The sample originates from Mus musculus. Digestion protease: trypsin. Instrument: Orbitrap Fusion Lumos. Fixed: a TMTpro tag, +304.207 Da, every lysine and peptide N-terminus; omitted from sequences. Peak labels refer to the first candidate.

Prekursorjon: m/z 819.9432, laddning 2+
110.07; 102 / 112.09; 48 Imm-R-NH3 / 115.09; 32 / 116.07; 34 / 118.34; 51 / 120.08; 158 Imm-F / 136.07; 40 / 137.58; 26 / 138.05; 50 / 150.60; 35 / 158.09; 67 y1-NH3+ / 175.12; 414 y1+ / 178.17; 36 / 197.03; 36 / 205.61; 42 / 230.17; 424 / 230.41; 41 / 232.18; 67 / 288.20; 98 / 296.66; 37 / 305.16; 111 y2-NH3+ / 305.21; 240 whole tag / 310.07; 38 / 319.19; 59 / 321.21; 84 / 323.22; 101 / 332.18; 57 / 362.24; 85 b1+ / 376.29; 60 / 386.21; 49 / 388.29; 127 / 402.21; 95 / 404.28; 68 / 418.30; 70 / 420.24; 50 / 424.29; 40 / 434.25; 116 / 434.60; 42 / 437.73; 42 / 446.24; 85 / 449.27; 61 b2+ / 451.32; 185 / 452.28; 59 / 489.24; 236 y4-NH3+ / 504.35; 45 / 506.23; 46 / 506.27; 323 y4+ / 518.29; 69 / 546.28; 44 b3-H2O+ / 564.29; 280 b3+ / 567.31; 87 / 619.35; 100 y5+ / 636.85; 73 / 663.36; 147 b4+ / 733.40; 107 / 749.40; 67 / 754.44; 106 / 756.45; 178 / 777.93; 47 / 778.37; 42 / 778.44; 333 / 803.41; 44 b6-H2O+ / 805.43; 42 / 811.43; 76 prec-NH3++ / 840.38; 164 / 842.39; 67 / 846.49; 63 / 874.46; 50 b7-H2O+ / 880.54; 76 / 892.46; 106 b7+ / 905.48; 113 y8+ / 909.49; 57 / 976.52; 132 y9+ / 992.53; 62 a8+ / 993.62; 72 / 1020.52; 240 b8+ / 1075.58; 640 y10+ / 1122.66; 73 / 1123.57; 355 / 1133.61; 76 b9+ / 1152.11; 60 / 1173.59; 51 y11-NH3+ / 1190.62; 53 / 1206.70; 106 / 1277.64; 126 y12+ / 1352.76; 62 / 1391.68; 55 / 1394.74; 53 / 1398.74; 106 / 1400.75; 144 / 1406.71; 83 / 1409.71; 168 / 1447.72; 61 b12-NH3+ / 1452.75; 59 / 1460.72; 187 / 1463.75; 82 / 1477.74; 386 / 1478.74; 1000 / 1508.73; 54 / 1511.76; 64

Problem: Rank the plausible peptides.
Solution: GSDVASAQLPSFR (very high, 99%)

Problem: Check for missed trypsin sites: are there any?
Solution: Count: 0.